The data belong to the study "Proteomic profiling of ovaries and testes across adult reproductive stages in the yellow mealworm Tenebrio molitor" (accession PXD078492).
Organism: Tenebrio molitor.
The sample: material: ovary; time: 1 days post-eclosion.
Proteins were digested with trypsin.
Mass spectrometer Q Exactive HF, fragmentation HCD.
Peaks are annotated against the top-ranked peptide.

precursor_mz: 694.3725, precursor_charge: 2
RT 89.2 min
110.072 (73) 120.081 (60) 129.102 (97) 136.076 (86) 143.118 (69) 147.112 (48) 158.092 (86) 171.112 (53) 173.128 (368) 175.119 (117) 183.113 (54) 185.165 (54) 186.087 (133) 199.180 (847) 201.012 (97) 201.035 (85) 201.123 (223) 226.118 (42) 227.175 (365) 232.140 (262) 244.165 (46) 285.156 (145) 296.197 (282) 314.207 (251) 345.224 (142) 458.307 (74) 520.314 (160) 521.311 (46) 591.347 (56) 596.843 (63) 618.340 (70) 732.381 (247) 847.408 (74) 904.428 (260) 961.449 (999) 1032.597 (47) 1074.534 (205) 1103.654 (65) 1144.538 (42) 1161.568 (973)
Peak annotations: int(LG-CO) (143.118); y1-NH3+ (158.092); int(LG) (171.112); int(IS-CO) (173.128); y1+ (175.119); int(IS-H2O) (183.113); a2+ (199.180); int(IS) (201.123); b2+ (227.175); y2+ (232.140); b3-H2O+ (296.197); b3+ (314.207); y3+ (345.224); y4+ (458.307); y5+ (618.340); y6+ (732.381); y7+ (847.408); y8+ (904.428); y9+ (961.449); y10+ (1074.534); y11-NH3+ (1144.538); y11+ (1161.568)
Plausible peptides:
- LISLGGDNC(+57.02)IIGR (99%)
Modifications: carbamidomethylation on C9
Chemical formula: C58H102N18O19S
Theoretical neutral mass: 1386.7289 Da
Precursor error: +1.1 ppm
Protein match: superoxide dismutase (GEV33_011676, A0A8J6L7V8)
Taxon: Tenebrio molitor
Neutral mass: 1386.730 Da
Residues the ladder does not order: none